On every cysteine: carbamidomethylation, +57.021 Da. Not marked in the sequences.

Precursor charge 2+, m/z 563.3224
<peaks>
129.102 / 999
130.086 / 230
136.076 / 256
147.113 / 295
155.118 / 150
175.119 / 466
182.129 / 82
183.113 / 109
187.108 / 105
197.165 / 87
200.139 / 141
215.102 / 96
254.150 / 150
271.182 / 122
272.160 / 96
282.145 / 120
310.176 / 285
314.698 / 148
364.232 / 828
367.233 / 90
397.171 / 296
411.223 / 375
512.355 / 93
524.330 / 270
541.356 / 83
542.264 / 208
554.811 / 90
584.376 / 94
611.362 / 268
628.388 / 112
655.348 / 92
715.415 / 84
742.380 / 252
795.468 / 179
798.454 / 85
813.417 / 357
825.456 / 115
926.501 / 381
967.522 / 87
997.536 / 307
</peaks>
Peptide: KALASLMTYK
Confidence in the match: 99%
Also possible: none
Modified residues: none; Monoisotopic mass: 1124.6264 Da; Observed mass: 1124.630 Da
Identified fragments: 129.102 y1-H2O, 926.501 y8, 411.223 y3, 813.417 y7, 997.536 y9, 147.113 y1, 310.176 y2, 136.076 imm(Y), 742.380 y6, 130.086 y1-NH3, 542.264 y4, 254.150 internal-LAS-H2O, 200.139 b2, 183.113 b2-NH3, 272.160 internal-LAS, 584.376 b6, 655.348 y5, 554.811 precursor-NH3++, 367.233 b4-NH3, 798.454 b8-H2O, 715.415 b7, 182.129 b2-H2O

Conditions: The sample was obtained from Homo sapiens. Conditions of this sample: clinical group: histologically normal; time: fetal; material: liver; extract: basic reversed-phase peptide fractionation; method: basic reversed-phase fractionation, LTQ Orbitrap Elite; fraction: 27. Acquired with HCD fragmentation.